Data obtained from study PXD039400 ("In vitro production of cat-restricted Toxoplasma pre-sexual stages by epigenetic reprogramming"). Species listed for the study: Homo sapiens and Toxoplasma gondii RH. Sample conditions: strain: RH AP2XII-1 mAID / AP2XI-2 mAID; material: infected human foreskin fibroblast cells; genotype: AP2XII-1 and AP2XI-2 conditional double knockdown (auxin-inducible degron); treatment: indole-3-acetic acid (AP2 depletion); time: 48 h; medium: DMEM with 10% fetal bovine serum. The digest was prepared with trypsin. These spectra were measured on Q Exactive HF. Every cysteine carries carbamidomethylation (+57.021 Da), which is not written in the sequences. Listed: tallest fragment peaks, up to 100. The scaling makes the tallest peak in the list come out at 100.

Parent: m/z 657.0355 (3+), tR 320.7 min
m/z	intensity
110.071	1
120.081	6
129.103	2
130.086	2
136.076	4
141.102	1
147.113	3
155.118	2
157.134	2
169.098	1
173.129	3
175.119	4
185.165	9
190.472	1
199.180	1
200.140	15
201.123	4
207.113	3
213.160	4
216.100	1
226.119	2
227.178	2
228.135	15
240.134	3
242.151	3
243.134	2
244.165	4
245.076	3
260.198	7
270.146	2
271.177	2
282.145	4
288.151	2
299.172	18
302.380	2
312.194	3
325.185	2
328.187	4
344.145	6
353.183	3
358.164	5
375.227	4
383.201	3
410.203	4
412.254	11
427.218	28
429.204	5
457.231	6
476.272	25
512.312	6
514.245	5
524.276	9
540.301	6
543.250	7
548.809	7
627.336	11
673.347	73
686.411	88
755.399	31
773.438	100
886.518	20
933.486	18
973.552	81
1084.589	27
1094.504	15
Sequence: NLALVDELQSLSPITDLK [99%]
Formula: C87H149N21O30
Theoretical neutral mass: 1968.0779 Da
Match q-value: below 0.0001
Neutral mass: 1968.085 Da
Peaks accounted for:
- 773.438: y7
- 686.411: y6
- 973.552: y9
- 755.399: b7
- 427.218: int PITD
- 1084.589: y10-NH3
- 476.272: y4
- 886.518: y8
- 299.172: b3
- 200.140: a2
- 228.135: b2
- 412.254: b4
- 185.165: int LV-CO
- 260.198: y2
- 457.231: int LVDE
- 344.145: int VDE
- 540.301: int PITDL
- 358.164: int DEL
- 328.187: int LVD
- 375.227: y3
- 213.160: int LV
- 201.123: int SL
- 282.145: b3-NH3
- 242.151: int LQ
- 147.113: y1
- 173.129: int SL-CO
- 245.076: int DE
- 312.194: int PIT
- 129.103: y1-H2O
- 243.134: int EL
- 271.177: a3
- 130.086: y1-NH3
- 216.100: int QS